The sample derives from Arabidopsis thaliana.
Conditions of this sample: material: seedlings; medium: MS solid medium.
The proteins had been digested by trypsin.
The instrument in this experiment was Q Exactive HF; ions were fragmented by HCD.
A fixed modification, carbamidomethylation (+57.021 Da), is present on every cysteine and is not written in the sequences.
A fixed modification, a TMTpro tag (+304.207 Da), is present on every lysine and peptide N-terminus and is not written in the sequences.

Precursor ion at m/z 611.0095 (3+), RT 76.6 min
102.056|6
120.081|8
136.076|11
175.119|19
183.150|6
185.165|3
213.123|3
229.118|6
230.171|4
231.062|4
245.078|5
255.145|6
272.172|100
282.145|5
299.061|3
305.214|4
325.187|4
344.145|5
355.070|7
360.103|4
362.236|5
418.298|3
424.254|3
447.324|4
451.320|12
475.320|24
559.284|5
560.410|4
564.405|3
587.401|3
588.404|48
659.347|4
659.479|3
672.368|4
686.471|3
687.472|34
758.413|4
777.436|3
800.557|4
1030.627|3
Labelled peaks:
  175.119 y1
  272.172 y2
  559.284 y5
  672.368 y6
  362.236 b1
  475.320 b2
  588.404 b3
  687.472 b4
  800.557 b5
  255.145 y2-NH3
  447.324 a2
  560.410 a3
  659.479 a4
  229.118 internal ID
  231.062 internal DD
  245.078 internal DE
  344.145 internal IDD
  360.103 internal DDE
  102.056 imm. E
  305.214 whole tag
Suggested sequence: GLLVIDDELATDPR
Probability: 99%
Chemical formula: C74[13C]7H136N18[15N]2O27; Theoretical neutral mass: 1830.0059 Da; Mass error: +0.4 ppm; Backbone bonds with an ion: 9 of 13; Measured neutral mass: 1830.007 Da